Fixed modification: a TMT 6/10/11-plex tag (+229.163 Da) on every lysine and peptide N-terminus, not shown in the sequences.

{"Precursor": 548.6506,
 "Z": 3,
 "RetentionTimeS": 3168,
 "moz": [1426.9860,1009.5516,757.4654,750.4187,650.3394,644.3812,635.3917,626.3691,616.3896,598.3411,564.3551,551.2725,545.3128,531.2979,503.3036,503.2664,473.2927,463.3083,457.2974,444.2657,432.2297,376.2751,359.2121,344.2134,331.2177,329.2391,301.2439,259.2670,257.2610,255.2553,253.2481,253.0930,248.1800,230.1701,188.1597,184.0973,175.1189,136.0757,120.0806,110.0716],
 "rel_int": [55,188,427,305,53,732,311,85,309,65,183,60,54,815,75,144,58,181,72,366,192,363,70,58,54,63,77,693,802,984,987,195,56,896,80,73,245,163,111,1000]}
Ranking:
#1 VDSLIHDATSK (confidence 99%)
PTMs: only the fixed ones
Molecular formula: C66[13C]8H124N16[15N]2O23
Theoretical neutral mass: 1642.9296 Da
Mass error: +0.2 ppm
Cleavages seen: 10 of 10
Precursor neutral mass: 1642.930 Da
Residues the ladder does not order: none
Interpreted peaks: {"110.0716": "immonium H", "230.1701": "whole tag", "531.2979": "b3", "644.3812": "b4", "757.4654": "b5", "444.2657": "b2", "376.2751": "y1", "635.3917": "y4", "616.3896": "a4", "750.4187": "y5", "253.0930": "int HD", "1009.5516": "b7", "564.3551": "y3", "463.3083": "y2", "626.3691": "b4-H2O", "301.2439": "a1", "503.3036": "a3", "329.2391": "b1"}

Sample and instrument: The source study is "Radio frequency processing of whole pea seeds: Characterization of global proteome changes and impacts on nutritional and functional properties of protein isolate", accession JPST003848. The sample analysed here came from Lathyrus oleraceus subsp. oleraceus. Sample details: material: seed protein isolate. Protease: trypsin. The mass spectrometer was Q Exactive.